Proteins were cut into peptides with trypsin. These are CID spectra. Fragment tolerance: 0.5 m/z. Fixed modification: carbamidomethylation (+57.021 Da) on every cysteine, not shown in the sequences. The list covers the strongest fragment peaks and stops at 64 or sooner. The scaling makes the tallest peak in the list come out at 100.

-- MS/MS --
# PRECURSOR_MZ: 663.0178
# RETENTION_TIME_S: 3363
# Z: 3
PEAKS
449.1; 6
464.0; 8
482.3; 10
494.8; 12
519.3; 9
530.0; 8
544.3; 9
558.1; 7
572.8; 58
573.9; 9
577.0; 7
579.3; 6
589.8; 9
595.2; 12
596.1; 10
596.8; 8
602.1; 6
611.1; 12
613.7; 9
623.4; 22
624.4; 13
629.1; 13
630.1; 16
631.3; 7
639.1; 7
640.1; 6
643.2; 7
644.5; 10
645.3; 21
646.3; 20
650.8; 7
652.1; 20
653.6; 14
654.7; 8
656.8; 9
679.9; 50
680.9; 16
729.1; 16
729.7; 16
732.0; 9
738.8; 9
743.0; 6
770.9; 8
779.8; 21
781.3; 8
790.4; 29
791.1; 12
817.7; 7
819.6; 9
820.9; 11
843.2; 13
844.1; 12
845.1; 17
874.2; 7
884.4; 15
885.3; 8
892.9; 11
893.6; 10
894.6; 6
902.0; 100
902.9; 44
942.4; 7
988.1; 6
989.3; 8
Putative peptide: ALDETVITGVPTTIEYHK (near certain, 99%)
Mods: none
Share of listed intensity explained: 36%
Bonds covered: 8 of 17
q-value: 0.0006
Neutral mass: 1986.032 Da
Order not fixed by the main ion series: A1-L2, D3-E4, V10-T12, T13-K18
Peak annotations:
- 530.0: b(5)
- 544.3: y(9)^2+
- 558.1: y(4)-18
- 572.8: y(10)^2+
- 623.4: y(11)^2+
- 629.1: b(6)
- 679.9: y(12)^2+
- 770.9: b(15)^2+ or y(14)-18^2+
- 779.8: y(14)^2+
- 790.4: y(6)
- 902.0: y(16)^2+